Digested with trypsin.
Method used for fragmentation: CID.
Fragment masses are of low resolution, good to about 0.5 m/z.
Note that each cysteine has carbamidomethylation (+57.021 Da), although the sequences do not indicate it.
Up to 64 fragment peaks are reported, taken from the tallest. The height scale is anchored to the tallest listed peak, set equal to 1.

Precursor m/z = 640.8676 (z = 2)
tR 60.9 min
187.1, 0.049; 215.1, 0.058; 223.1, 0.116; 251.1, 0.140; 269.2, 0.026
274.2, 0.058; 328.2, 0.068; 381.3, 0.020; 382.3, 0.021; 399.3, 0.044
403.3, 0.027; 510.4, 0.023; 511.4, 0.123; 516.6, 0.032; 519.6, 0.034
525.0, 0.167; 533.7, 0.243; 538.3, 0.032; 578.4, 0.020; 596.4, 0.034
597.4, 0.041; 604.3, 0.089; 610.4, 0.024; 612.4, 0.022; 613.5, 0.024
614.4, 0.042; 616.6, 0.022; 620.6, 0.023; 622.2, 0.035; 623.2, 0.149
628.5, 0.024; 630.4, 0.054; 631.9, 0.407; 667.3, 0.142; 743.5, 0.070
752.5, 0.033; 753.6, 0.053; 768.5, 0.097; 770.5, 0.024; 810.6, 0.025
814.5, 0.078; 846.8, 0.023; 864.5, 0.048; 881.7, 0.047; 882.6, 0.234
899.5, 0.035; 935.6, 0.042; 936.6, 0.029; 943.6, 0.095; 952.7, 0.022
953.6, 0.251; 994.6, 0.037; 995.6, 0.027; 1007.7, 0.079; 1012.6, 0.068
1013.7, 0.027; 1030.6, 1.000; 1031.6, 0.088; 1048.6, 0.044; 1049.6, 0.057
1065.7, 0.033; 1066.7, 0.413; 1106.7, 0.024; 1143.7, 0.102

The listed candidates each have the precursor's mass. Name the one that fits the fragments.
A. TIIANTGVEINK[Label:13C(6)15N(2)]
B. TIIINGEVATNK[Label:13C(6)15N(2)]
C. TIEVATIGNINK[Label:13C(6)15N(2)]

Option A. Matched b and y ion counts: 17 for A, 8 for B and 7 for C.

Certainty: firm, 99%
Labelled peaks:
y2 269.2
y3 382.3
y4 511.4
y5 610.4
y6 667.3
y7 768.5
y8 882.6
y9 953.6
y10 1066.7
y10^2 533.7
b2 215.1
b4 399.3
b6 614.4
b8 770.5
b9 899.5
b10 1012.6
y2-H2O 251.1
y8-H2O 864.5
y9-H2O 935.6
y10-H2O 1048.6
y10-NH3 1049.6
y10-H2O^2 525.0
b4-H2O 381.3
b6-H2O 596.4
b6-NH3 597.4
b8-H2O 752.5
b10-H2O 994.6
a2 187.1
parent-H2O^2 631.9
b10 iso1 1013.7